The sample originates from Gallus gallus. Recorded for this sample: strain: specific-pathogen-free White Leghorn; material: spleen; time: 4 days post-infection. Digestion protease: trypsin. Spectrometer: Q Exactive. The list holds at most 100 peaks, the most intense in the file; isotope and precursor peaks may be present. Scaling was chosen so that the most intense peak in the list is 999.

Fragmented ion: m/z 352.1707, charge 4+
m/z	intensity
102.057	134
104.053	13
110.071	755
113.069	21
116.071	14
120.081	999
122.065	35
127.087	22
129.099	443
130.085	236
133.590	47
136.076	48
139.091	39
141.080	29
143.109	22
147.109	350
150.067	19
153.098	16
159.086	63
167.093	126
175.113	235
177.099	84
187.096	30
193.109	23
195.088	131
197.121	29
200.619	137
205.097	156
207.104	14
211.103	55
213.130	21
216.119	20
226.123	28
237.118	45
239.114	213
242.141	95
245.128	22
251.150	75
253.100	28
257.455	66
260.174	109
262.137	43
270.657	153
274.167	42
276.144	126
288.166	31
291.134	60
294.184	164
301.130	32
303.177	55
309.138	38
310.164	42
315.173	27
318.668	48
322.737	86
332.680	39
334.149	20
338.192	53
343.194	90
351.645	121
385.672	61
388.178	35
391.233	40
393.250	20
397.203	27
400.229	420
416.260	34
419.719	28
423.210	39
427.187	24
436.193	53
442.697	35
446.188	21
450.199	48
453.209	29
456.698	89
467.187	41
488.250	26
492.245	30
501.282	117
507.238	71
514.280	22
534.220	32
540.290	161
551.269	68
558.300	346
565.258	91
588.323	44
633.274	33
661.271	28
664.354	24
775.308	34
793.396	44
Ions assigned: 120.081 (F immonium), 110.071 (H immonium), 130.085 (y(1)-NH3), 239.114 (b(2)), 294.184 (y(2)), 450.199 (b(8)²⁺), 467.187 (int HVDD), 453.209 (b(4)), 419.719 (y(7)²⁺), 446.188 (int HGHN), 393.250 (y(3))
Possible peptides:
#1 THVDDHGHNVFK, 0.98
Modified residues: none | Molecular formula: C61H88N20O19 | Precursor error: +0.2 ppm | Explained intensity: 30% | Residues the ladder does not order: T1-H2, V3-D4, H6-H8, F11-K12